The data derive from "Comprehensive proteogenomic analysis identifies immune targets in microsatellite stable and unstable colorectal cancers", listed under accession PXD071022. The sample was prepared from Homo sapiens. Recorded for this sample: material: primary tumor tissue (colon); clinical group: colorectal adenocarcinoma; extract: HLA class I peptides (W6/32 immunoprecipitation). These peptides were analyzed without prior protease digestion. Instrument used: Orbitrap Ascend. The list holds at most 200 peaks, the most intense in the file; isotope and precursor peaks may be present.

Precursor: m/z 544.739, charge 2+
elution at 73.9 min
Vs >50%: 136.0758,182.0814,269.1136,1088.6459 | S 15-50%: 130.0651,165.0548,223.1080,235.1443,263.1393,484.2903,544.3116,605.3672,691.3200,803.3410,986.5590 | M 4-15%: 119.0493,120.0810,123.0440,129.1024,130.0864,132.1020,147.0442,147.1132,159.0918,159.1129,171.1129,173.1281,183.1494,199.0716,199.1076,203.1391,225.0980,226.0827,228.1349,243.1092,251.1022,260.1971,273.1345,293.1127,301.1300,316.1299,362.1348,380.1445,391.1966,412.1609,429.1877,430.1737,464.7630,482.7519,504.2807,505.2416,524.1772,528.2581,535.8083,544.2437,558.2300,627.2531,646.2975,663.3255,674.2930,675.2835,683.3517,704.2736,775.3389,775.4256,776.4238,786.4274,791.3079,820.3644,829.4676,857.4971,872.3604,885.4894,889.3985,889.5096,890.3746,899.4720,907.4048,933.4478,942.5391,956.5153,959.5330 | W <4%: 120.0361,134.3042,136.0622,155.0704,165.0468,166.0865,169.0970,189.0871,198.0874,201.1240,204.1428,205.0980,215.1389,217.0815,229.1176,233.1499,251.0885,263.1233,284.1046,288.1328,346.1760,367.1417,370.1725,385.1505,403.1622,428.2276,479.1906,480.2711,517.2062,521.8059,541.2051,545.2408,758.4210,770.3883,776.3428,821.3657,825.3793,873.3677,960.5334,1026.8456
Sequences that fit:
  YVQNWESY (prob. 0.99)
Elemental formula: C51H65N11O16
Share of listed intensity explained: 47%
Bonds covered: 6 of 7
Protein match: Hyaluronidase-2 (HYAL2, Q12891)
Location: 216-223
Species: Homo sapiens
Measured neutral mass: 1087.463 Da
Annotated peaks: 136.0758 [Y immonium]; 159.0918 [W immonium]; 182.0814 [y1]; 189.0871 [ES-CO internal]; 199.0716 [ES-H2O internal]; 217.0815 [ES internal]; 228.1349 [VQ internal]; 235.1443 [a2]; 243.1092 [QN internal]; 251.1022 [y2-H2O]; 263.1393 [b2]; 269.1136 [y2]; 273.1345 [NW-CO internal]; 288.1328 [WE-CO internal]; 301.1300 [NW internal]; 316.1299 [WE internal]; 380.1445 [y3-H2O]; 385.1505 [WES-H2O internal]; 391.1966 [b3]; 403.1622 [WES internal]; 412.1609 [NWE-H2O internal]; 429.1877 [QNW internal]; 430.1737 [NWE internal]; 505.2416 [b4]; 517.2062 [NWES internal]; 528.2581 [VQNW internal]; 558.2300 [QNWE internal]; 663.3255 [a5]; 674.2930 [b5-NH3]; 691.3200 [b5]; 803.3410 [b6-NH3]; 820.3644 [b6]; 821.3657 [b6 13C]; 890.3746 [b7-NH3]